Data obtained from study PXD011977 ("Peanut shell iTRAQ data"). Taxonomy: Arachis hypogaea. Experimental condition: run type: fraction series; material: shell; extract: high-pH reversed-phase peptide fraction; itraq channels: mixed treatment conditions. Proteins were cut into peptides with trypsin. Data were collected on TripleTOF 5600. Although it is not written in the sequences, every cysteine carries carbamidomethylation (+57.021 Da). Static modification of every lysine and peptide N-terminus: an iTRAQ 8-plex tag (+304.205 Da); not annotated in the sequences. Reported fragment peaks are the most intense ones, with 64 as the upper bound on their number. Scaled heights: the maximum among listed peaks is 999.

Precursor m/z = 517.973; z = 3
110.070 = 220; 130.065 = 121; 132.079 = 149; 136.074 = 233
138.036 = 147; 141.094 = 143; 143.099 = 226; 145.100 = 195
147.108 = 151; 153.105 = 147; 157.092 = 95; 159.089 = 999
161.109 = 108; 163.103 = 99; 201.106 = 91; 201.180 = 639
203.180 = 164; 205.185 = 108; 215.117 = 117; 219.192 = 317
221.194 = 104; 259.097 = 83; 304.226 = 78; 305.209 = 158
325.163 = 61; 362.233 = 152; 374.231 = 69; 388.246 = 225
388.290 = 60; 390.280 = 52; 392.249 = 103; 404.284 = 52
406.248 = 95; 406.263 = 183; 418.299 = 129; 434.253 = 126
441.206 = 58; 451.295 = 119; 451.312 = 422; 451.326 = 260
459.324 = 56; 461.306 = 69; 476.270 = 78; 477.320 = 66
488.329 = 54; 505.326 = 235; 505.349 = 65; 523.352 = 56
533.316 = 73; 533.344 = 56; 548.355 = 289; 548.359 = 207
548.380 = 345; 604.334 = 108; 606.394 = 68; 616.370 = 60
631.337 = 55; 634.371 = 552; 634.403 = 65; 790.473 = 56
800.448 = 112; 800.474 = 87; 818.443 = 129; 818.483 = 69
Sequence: TVEPSWPK (firm)
Elemental formula: C58[13C]14H114N16[15N]2O19
Bond coverage: 6 of 7
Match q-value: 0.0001
Observed mass: 1550.897 Da
Identified fragments:
m/z 159.089: imm. W
m/z 305.209: whole tag
m/z 406.263: b1
m/z 451.312: y1
m/z 505.326: b2
m/z 548.380: y2
m/z 616.370: b3-H2O
m/z 634.371: b3
m/z 800.448: b5-H2O
m/z 818.443: b5